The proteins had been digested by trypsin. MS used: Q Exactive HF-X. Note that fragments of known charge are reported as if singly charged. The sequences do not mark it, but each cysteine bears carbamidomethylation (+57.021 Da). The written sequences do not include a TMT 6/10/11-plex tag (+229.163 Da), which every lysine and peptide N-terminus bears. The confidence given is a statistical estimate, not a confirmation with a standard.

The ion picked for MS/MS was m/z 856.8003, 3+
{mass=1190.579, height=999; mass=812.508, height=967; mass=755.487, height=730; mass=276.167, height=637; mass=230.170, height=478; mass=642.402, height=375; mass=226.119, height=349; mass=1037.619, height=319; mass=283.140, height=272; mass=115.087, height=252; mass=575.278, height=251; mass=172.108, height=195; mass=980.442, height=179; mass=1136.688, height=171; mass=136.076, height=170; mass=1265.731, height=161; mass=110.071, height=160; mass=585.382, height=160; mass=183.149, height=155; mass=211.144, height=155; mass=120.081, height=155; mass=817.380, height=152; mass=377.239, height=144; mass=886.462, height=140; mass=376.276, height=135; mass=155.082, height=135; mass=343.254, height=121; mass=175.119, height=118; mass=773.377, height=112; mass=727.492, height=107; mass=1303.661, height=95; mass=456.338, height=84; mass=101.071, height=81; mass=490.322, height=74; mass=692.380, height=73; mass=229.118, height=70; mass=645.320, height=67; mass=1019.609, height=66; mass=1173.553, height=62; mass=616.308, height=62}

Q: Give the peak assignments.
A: 101.071 -> immonium Q, 136.076 -> immonium Y, 155.082 -> int(GP), 175.119 -> y(1)+, 183.149 -> int(LP-CO), 211.144 -> int(LP), 226.119 -> int(PQ), 229.118 -> int(VE), 230.170 -> whole tag, 276.167 -> y(2)+, 283.140 -> int(GPQ), 343.254 -> b(1)+, 456.338 -> b(2)+, 575.278 -> y(5)+, 585.382 -> b(3)+, 616.308 -> int(PLYNQ), 642.402 -> b(4)+, 727.492 -> a(5)+, 755.487 -> b(5)+, 812.508 -> b(6)+, 817.380 -> y(7)+, 980.442 -> y(8)+, 1019.609 -> b(8)-H2O+, 1037.619 -> b(8)+, 1136.688 -> b(9)+, 1173.553 -> y(10)-NH3+, 1190.579 -> y(10)+, 1265.731 -> b(10)+, 1303.661 -> y(11)+

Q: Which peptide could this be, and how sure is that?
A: ILEGLGPQVELPLYNQPSDTR
Confidence: 0.99

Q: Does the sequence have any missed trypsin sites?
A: No.

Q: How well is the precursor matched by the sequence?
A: Against the calculated m/z of 856.8005, the error is -0.3 ppm.

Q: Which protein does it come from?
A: Nuclear receptor corepressor 2 (NCOR2, Q9Y618), residues 244 to 264.